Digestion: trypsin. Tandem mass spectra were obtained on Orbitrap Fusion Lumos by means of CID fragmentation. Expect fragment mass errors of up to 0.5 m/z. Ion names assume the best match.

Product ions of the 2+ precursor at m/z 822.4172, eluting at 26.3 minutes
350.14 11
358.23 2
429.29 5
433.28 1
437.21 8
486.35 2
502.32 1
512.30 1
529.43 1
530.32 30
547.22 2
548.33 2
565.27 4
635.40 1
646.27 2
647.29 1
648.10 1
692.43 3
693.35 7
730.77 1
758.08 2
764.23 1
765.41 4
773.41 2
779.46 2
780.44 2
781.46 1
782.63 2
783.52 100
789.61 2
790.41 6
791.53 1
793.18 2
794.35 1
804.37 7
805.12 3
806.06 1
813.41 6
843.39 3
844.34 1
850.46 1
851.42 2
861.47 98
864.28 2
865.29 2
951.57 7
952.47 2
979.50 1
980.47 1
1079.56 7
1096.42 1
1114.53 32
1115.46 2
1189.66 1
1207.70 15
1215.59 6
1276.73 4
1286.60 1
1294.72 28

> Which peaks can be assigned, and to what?
350.14,y3 +PSM[+15.9949]
437.21,y4 +S
565.27,y5 +Q
693.35,y6 +Q
861.47,y8 +PA
1114.53,y11 +PGV
1215.59,y12 +T
429.29,b2 +[+229.1629]-QA
530.32,b3 +T
783.52,b6 +PGV
951.57,b8 +PA
1079.56,b9 +Q
1207.70,b10 +Q
1294.72,b11 +S
548.33,y5-NH3
843.39,y8-H2O
765.41,b6-H2O
1276.73,b11-H2O
813.41,precursor-H2O(2+)
952.47,b8 M+1
1115.46,y11 M+1

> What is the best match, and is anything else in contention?
[+229.1629]-QATPGVPAQQSPSM[+15.9949]
Probability: 99%
Competing matches: none

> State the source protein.
Lysine-specific histone demethylase 1A (KDM1A, O60341), residues 839 to 852.

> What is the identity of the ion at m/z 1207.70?
What appears at m/z 1207.70 is b10, namely the first 10 residues (QATPGVPAQQ), charge 1+.

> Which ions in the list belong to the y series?
y3, y4, y5, y6, y8, y11 and y12.

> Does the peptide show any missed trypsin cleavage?
None were missed.